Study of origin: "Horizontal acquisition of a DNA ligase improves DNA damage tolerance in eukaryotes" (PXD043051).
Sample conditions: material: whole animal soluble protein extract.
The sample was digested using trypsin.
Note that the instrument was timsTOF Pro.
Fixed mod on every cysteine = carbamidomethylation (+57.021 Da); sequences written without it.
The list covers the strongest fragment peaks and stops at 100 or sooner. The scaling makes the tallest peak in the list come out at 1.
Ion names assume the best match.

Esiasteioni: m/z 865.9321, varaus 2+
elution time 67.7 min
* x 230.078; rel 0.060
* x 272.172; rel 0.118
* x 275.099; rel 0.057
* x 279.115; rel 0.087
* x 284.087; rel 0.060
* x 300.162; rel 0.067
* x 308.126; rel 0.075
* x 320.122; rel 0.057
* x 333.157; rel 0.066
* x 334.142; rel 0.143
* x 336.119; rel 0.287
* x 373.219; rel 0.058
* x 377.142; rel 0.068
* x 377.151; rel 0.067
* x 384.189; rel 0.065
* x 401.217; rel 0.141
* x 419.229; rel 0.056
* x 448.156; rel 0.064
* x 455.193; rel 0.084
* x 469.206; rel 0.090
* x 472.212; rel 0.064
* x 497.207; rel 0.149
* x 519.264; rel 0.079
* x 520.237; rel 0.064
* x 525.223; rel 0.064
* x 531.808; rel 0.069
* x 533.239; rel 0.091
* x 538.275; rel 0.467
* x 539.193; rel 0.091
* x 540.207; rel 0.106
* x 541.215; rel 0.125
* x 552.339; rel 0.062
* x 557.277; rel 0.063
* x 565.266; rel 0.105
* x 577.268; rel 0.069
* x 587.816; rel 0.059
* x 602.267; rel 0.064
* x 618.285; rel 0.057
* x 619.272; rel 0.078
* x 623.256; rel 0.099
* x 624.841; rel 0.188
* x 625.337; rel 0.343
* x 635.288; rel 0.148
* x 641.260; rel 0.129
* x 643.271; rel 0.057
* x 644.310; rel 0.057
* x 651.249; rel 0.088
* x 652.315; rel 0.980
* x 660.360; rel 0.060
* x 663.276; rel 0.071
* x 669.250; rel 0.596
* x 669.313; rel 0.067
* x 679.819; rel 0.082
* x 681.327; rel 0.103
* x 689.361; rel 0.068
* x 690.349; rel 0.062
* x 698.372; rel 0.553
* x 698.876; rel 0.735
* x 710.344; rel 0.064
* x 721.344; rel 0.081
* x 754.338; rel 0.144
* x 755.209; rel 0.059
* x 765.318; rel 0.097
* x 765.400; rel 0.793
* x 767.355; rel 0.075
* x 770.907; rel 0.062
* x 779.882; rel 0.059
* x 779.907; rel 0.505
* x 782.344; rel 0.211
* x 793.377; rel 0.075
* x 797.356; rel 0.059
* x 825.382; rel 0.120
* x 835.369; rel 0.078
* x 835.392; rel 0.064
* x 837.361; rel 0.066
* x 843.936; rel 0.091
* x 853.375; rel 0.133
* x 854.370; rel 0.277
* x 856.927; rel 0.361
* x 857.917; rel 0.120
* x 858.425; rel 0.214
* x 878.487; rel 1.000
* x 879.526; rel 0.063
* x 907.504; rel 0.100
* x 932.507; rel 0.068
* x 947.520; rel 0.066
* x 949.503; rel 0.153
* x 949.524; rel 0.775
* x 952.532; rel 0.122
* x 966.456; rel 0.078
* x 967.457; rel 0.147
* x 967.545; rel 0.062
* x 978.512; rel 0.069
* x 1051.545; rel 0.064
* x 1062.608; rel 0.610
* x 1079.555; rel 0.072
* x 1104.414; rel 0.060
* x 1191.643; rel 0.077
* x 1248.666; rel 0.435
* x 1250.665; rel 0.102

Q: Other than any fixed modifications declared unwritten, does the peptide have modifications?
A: No, there is none to report.

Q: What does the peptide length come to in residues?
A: Residue count: 15.

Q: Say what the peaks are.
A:
  272.17 y2 +PR
  401.22 y3 +E
  538.28 y4 +H
  652.32 y5 +N
  765.40 y6 +L
  878.49 y7 +L
  949.52 y8 +A
  1062.61 y9 +L
  531.81 y9²⁺
  1191.64 y10 +E
  1248.67 y11 +G
  624.84 y11²⁺
  698.37 y12²⁺ +F
  779.91 y13²⁺ +Y
  336.12 b3 +GDY
  540.21 b5 +FG
  669.25 b6 +E
  782.34 b7 +L
  853.38 b8 +A
  966.46 b9 +L
  1079.56 b10 +L
  384.19 y3-NH3
  635.29 y5-NH3
  932.51 y8-NH3
  587.82 y10-NH3²⁺
  689.36 y12-H2O²⁺
  770.91 y13-H2O²⁺
  651.25 b6-H2O
  835.37 b8-H2O
  721.34 b13-H2O²⁺
  308.13 a3
  641.26 a6
  754.34 a7
  825.38 a8
  1051.55 a10
  856.93 precursor-H2O²⁺
  334.14 FGE internal
  497.21 YFGE internal
  698.88 y12²⁺ isotope

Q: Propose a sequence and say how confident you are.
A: GDYFGELALLNHEPR
Probability: 0.99